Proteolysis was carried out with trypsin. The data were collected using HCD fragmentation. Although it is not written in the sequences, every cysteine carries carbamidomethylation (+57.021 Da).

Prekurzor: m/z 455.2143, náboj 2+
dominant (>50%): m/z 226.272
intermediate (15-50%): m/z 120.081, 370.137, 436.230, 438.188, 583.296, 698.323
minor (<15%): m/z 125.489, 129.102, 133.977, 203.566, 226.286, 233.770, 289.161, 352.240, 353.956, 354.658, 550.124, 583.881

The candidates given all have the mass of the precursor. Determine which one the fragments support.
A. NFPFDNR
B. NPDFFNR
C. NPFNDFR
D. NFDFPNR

Best fit: B

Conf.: near certain, 99%
Labelled peaks: 120.081 (imm. F), 289.161 (y2), 436.230 (y3), 583.296 (y4), 698.323 (y5)